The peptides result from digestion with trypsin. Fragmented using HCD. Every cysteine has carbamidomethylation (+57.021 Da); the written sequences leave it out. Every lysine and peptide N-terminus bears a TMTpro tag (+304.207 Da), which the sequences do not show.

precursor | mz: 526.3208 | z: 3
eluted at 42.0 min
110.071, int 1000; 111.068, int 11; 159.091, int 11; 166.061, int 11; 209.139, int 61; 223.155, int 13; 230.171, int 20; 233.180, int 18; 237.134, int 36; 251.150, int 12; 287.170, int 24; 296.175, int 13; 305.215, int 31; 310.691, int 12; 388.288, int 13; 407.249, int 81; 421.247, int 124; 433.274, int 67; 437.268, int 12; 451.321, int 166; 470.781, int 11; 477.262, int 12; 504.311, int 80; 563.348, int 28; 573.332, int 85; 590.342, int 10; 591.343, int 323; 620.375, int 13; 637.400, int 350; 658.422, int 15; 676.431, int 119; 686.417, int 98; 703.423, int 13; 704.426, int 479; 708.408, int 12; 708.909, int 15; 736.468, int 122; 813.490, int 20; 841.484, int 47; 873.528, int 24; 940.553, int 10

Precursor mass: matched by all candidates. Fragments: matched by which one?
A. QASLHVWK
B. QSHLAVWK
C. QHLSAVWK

Answer: A
Matched b and y ions per candidate: 13 for A, 8 for B and 9 for C.

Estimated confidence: very strong
Peak labels: imm. H (110.071) | imm. W (159.091) | int HV-CO (209.139) | int LH-CO (223.155) | int HV (237.134) | int LH (251.150) | tag ion (305.215) | y2-NH3++ (310.691) | b5++ (421.247) | b1 (433.274) | y4++ (437.268) | y1 (451.321) | b6++ (470.781) | b2 (504.311) | a3 (563.348) | b3-H2O (573.332) | b3 (591.343) | y2-NH3 (620.375) | y2 (637.400) | a4 (676.431) | b4-H2O (686.417) | b4 (704.426) | y3 (736.468) | a5 (813.490) | b5 (841.484) | y4 (873.528) | b6 (940.553)